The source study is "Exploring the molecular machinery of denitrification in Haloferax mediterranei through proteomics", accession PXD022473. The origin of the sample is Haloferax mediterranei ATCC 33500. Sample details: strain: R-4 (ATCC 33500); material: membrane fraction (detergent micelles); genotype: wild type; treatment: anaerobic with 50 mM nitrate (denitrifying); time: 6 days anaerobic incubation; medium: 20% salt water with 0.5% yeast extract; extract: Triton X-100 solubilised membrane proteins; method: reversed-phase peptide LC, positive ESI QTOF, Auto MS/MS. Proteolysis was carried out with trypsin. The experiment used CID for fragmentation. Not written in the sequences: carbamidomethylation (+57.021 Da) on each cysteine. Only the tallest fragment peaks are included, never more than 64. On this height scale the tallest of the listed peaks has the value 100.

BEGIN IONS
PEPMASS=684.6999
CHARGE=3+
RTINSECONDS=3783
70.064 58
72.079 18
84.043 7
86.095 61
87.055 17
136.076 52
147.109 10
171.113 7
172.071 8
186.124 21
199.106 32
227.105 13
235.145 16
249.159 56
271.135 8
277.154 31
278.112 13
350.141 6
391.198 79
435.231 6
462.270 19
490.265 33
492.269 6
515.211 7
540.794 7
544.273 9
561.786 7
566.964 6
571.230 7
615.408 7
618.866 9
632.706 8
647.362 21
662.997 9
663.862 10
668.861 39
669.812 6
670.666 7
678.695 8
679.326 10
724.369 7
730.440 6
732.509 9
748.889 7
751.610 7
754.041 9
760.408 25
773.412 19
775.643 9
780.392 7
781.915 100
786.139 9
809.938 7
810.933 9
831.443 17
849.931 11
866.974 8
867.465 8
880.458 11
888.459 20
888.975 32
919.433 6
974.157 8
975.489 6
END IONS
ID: unknown
Observed mass: 2051.078 Da